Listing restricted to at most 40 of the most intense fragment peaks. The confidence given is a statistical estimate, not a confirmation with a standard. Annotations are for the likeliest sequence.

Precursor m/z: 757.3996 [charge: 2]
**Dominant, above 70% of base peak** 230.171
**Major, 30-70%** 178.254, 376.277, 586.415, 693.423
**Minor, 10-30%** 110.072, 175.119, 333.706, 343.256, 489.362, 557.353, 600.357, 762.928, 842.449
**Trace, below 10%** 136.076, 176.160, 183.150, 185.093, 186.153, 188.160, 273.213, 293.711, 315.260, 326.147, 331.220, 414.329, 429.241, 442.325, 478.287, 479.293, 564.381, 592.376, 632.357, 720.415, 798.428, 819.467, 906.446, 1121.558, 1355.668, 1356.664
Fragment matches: y1 +R 175.12, y10 1121.56, b4 798.43, imm Y 136.08, tag ion 230.17
Top candidate: (tmt)-YYELENAGGIR
Estimated probability: 80%
Not ruled out: (tmt)-IVDYEEC(cam)K(tmt) (confidence 5%); something else (confidence 15%)
Another sequence also explains some of the peaks.
Neutral mass: 1512.785 Da

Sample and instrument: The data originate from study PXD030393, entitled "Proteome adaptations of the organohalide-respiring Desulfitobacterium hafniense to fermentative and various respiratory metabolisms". Origin (species): Desulfitobacterium hafniense DCB-2. Conditions of this sample: strain: DCB-2; material: cells; extract: OFF-Gel peptide fraction; fraction: 02. Digestion: trypsin. MS/MS on Orbitrap Fusion Lumos, fragmentation by HCD.